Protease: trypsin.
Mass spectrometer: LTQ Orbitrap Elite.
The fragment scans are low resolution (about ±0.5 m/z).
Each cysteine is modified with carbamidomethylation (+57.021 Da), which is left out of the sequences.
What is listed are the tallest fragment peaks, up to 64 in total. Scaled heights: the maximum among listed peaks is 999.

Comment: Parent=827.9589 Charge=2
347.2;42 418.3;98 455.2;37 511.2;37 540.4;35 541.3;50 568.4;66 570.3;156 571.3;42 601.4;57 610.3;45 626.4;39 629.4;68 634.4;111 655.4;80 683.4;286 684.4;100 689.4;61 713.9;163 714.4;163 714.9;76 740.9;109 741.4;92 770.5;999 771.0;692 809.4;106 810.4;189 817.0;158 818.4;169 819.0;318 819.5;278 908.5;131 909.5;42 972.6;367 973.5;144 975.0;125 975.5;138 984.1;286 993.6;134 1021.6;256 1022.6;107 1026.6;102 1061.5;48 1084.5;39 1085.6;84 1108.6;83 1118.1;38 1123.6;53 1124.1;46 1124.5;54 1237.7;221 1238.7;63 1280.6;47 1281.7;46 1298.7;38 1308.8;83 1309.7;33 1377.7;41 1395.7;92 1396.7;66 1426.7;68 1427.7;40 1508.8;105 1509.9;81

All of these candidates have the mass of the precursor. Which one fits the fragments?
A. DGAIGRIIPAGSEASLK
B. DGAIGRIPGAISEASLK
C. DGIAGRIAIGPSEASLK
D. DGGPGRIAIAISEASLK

B, DGAIGRIPGAISEASLK. Matches (b and y ions) = 16 for A, 19 for B, 16 for C and 16 for D.

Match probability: 99%
Identified fragments: y3 347.2; y4 418.3; b6 570.3; b6 isotope 571.3; y6 634.4; a7 655.4; b7 683.4; b7 isotope 684.4; y16^2+ 770.5; y8 818.4; prec-H2O^2+ 819.0; b10 908.5; b10 isotope 909.5; y10 972.6; y10 isotope 973.5; a11 993.6; b11 1021.6; b11 isotope 1022.6; y11 1085.6; b12 1108.6; b13 1237.7; b13 isotope 1238.7; y13 1298.7; b14 1308.8; b14 isotope 1309.7; b15-H2O 1377.7; b15 1395.7; b15 isotope 1396.7; b16 1508.8; b16 isotope 1509.9